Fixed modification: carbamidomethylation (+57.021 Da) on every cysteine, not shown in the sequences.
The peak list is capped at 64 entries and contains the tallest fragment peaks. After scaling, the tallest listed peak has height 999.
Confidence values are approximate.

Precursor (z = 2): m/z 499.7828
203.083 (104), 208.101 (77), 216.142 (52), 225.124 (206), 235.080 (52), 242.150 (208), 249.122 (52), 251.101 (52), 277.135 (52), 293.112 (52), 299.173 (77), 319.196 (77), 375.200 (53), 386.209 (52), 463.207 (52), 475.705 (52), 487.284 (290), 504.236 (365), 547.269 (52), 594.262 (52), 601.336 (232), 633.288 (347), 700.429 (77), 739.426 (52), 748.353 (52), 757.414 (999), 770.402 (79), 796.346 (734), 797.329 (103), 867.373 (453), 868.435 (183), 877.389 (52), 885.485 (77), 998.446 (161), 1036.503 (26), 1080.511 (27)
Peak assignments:
y_3 +TAK	319.196
y_5 +PA	487.284
y_6 +N	601.336
y_8 +GV	757.414
y_9 +Q	885.485
b_2 +LQ	242.150
b_3 +G	299.173
y_9-NH3	868.435
b_2-NH3	225.124
Match: LQGVNPATAK
Certainty: firm, 99%
Monoisotopic mass: 997.5556 Da
Error: -4.6 ppm
Matched intensity: 41%
Measured neutral mass: 997.551 Da

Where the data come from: Organism(s): Oncorhynchus mykiss. Experimental condition: material: posterior intestinal mucosa; treatment: Yersinia ruckeri biotype 1 (CSF007-82) bath exposure; time: 3 days post exposure; extract: FASP tryptic digest. Digestion of the proteins employed trypsin. Acquisition was done on TripleTOF 5600.